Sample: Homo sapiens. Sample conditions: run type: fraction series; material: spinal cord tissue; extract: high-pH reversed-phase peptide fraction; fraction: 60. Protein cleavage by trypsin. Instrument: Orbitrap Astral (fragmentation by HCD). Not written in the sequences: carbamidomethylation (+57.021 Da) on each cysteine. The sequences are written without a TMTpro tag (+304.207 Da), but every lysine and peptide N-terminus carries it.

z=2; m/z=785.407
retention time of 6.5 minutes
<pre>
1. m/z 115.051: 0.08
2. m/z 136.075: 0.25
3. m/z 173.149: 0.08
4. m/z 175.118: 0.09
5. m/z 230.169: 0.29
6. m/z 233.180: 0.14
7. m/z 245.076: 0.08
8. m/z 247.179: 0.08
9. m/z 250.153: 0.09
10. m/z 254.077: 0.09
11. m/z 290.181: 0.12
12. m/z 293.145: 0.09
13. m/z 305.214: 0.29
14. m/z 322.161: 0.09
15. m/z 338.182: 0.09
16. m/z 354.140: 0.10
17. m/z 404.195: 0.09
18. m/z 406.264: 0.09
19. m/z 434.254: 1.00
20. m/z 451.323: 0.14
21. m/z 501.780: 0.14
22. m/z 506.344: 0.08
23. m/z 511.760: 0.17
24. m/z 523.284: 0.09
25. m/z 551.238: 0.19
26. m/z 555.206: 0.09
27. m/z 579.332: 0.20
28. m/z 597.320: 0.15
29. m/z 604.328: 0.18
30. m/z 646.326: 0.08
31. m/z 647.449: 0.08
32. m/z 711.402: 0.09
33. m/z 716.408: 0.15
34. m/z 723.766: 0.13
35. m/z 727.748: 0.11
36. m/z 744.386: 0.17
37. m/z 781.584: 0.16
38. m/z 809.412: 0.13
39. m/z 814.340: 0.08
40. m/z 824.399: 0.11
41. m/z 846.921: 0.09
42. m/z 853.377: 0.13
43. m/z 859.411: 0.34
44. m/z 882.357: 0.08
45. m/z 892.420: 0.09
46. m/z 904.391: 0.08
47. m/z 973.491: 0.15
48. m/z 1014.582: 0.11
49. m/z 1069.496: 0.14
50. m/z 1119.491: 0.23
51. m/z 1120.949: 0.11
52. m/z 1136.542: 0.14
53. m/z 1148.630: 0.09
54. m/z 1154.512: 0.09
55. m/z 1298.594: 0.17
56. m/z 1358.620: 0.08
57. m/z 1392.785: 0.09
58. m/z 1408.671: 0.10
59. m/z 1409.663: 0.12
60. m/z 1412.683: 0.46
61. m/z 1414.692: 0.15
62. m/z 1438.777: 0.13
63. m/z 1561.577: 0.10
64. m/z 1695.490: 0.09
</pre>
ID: EYFDEMK - probable
Chemical formula: C59[13C]14H110N10[15N]4O21S; Cleavages seen: 5 of 6; Species: Homo sapiens; Measured neutral mass: 1568.799 Da; Order taken from the database: E5-M6
Annotated peaks: Imm-Y = 136.075, whole tag = 305.214, a1 = 406.264, b1 = 434.254, y1 = 451.323, internal YFDE = 555.206, b2 = 597.320, y3 = 711.402, b3 = 744.386, b4 = 859.411, y5 = 973.491, b6 = 1119.491